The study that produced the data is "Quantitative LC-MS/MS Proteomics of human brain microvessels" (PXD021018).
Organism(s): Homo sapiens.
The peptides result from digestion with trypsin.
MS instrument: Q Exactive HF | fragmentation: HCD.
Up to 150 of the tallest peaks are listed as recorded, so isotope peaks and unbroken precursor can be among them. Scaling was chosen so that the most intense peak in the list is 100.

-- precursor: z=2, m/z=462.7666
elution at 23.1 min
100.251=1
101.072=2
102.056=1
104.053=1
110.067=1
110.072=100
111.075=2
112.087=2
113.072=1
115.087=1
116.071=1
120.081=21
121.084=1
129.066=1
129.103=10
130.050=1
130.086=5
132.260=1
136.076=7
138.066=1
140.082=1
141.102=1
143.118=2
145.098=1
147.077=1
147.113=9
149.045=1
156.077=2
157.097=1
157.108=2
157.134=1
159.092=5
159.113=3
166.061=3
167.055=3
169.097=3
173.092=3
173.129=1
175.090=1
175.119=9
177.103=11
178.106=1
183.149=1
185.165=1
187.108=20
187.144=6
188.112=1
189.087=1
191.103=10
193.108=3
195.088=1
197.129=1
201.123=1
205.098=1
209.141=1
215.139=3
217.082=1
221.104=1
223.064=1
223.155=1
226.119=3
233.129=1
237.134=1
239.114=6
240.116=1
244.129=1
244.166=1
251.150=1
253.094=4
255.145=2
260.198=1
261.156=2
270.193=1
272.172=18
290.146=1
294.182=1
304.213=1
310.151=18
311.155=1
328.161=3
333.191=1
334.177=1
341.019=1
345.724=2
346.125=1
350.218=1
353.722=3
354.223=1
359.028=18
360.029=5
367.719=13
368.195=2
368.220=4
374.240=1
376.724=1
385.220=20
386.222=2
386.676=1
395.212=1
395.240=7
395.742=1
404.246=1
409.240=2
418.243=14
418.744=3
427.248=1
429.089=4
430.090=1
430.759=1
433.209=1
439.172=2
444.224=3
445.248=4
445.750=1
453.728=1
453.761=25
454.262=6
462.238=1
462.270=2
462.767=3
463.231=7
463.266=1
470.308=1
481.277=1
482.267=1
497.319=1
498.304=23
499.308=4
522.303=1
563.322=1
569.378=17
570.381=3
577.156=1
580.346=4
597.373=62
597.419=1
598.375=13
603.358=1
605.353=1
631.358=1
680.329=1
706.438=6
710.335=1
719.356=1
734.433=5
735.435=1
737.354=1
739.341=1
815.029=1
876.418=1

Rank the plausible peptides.
- RLDLVHTA, 95%

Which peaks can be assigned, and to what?
| m/z | ion |
|---|---|
| 191.103 | y2 |
| 328.161 | y3 |
| 270.193 | b2 |
| 385.220 | b3 |
| 498.304 | b4 |
| 597.373 | b5 |
| 734.433 | b6 |
| 367.719 | b6^2+ |
| 418.243 | b7^2+ |
| 173.092 | y2-H2O |
| 310.151 | y3-H2O |
| 522.303 | y5-H2O |
| 368.195 | b3-NH3 |
| 481.277 | b4-NH3 |
| 580.346 | b5-NH3 |
| 409.240 | b7-H2O^2+ |
| 470.308 | a4 |
| 569.378 | a5 |
| 706.438 | a6 |
| 453.761 | precursor-H2O^2+ |
| 462.767 | precursor^2+ |
| 209.141 | int VH-CO |
| 221.104 | int HT-H2O |
| 237.134 | int VH |
| 239.114 | int HT |
| 350.218 | int LVH |
| 110.072 | imm. H |
| 112.087 | imm. R-NH3 |
| 111.075 | imm. H isotope |
| 240.116 | int HT isotope |
| 311.155 | y3-H2O isotope |
| 368.220 | b6^2+ isotope |
| 386.222 | b3 isotope |
| 418.744 | b7^2+ isotope |
| 454.262 | precursor-H2O^2+ isotope |
| 463.266 | precursor^2+ isotope |
| 499.308 | b4 isotope |
| 570.381 | a5 isotope |
| 598.375 | b5 isotope |
| 735.435 | b6 isotope |

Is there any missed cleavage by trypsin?
Yes, 1; the enzyme did not cut after R1.

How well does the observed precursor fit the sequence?
-0.2 ppm, based on a calculated m/z of 462.7667.